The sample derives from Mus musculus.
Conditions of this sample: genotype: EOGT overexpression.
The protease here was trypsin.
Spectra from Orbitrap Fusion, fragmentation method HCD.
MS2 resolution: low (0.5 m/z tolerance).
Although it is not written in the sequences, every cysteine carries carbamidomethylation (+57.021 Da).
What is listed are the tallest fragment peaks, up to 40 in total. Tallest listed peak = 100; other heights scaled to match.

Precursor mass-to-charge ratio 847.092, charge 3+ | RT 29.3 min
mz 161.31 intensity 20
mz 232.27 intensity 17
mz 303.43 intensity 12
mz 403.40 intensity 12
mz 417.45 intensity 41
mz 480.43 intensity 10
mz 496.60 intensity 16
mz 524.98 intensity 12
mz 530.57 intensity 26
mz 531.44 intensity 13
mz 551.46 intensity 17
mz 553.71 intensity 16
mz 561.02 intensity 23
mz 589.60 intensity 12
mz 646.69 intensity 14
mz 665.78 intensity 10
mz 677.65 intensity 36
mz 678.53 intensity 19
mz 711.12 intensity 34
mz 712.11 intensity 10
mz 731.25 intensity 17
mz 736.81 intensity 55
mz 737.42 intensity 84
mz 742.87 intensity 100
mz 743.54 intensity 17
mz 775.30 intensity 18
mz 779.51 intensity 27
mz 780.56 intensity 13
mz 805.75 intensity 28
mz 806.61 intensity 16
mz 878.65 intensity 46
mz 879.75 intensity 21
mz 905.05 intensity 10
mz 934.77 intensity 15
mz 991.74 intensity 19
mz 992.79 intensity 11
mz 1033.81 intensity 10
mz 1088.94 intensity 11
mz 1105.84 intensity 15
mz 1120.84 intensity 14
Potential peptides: {"LGEHNIN[Deamidated]VLEGNEQFIDAAN[Deamidated]IVK": "fair, 65%", "LGEHN[Deamidated]INVLEGNEQFIDAAN[Deamidated]IVK": "speculative, 15%", "LGEHNIN[Deamidated]VLEGN[Deamidated]EQFIDAANIVK": "speculative, 5%", "anything else": "speculative, 15%"}
The peaks do not settle the modification site.
Species: Mus musculus
What each peak is under the best match:
mz 161.31 intensity 20 ?
mz 232.27 intensity 17 ?
mz 303.43 intensity 12 ?
mz 403.40 intensity 12 ?
mz 417.45 intensity 41 ?
mz 480.43 intensity 10 ?
mz 496.60 intensity 16 b9++ or y9++
mz 524.98 intensity 12 ?
mz 530.57 intensity 26 ?
mz 531.44 intensity 13 ?
mz 551.46 intensity 17 b5
mz 553.71 intensity 16 ?
mz 561.02 intensity 23 ?
mz 589.60 intensity 12 b11++
mz 646.69 intensity 14 b12++
mz 665.78 intensity 10 ?
mz 677.65 intensity 36 ?
mz 678.53 intensity 19 ?
mz 711.12 intensity 34 ?
mz 712.11 intensity 10 ?
mz 731.25 intensity 17 ?
mz 736.81 intensity 55 ?
mz 737.42 intensity 84 ?
mz 742.87 intensity 100 ?
mz 743.54 intensity 17 ?
mz 775.30 intensity 18 y14++ or b14++
mz 779.51 intensity 27 b7
mz 780.56 intensity 13 b7 M+1
mz 805.75 intensity 28 ?
mz 806.61 intensity 16 ?
mz 878.65 intensity 46 b8
mz 879.75 intensity 21 b8 M+1
mz 905.05 intensity 10 b16++
mz 934.77 intensity 15 ?
mz 991.74 intensity 19 y9
mz 992.79 intensity 11 y9 M+1
mz 1033.81 intensity 10 b19++
mz 1088.94 intensity 11 ?
mz 1105.84 intensity 15 ?
mz 1120.84 intensity 14 y20++ or b10